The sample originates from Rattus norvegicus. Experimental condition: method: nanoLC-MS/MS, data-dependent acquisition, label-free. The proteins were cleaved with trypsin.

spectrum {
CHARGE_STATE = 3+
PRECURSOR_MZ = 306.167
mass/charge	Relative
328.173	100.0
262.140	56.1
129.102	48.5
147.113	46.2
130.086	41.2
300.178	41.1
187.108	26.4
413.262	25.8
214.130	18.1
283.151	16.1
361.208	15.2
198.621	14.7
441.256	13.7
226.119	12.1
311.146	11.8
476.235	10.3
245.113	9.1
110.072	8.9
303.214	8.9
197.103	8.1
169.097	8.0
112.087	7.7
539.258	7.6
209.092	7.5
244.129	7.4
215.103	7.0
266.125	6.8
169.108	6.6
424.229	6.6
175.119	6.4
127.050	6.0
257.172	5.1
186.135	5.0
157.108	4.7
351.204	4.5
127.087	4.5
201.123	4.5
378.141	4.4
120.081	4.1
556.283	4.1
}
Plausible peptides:
#1 RGNLDVDK (99%)
Modified residues: none | Chemical formula: C37H65N13O14 | Calculated monoisotopic mass: 915.4774 Da | Share of listed intensity explained: 79% | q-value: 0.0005 | Neutral mass: 915.479 Da | Peptide ends: one end was not made by the enzyme
Marked peaks: b3 = 328.173, y2 = 262.140, y1-H2O = 129.102, y1 = 147.113, y1-NH3 = 130.086, a3 = 300.178, internal-DV-CO = 187.108, a4 = 413.262, b2 = 214.130, y3 = 361.208, b4 = 441.256, b3-NH3 = 311.146, y4 = 476.235, y2-NH3 = 245.113, b2-NH3 = 197.103, imm(R-NH3) = 112.087, b5-NH3 = 539.258, y2-H2O = 244.129, internal-DV = 215.103, b4-NH3 = 424.229, a2 = 186.135, b5 = 556.283